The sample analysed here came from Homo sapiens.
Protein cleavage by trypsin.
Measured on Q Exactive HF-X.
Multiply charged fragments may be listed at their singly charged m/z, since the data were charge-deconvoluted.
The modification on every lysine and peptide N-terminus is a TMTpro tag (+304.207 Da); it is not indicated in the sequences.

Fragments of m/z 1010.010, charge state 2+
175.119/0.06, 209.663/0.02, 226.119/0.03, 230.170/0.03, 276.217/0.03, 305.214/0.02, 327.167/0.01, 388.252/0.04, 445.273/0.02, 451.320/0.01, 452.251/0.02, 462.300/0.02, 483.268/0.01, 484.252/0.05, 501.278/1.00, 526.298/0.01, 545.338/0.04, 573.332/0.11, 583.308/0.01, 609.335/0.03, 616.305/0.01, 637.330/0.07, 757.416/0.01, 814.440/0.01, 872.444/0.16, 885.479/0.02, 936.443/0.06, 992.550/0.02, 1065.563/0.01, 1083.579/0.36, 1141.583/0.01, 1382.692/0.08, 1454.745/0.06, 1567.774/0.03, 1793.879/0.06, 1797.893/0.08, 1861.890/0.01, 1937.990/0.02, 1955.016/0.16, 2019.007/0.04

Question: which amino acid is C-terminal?
Arginine, i.e. R.

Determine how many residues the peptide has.
The peptide has 16 residues.

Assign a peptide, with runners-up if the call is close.
- M[+15.9949]GQPSDPTAVVDPQTR (99%)

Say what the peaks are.
175.119 [y1], 501.278 [y4], 616.305 [y5], 814.440 [y7], 885.479 [y8], 1083.579 [y10], 1382.692 [y13], 1567.774 [y15], 452.251 [b1], 637.330 [b3], 936.443 [b6], 483.268 [y4-H2O], 484.252 [y4-NH3], 1065.563 [y10-H2O], 445.273 [b2-CH4SO], 573.332 [b3-CH4SO], 757.416 [b5-CH4SO], 872.444 [b6-CH4SO], 1141.583 [b9-CH4SO], 1454.745 [b12-CH4SO], 609.335 [a3], 2019.007 [precursor], 226.119 [int(QP)], 327.167 [int(PQT)], 583.308 [int(PTAVVD)], 305.214 [intact tag]

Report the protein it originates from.
Choline dehydrogenase, mitochondrial (CHDH, Q8NE62), residues 518 to 533.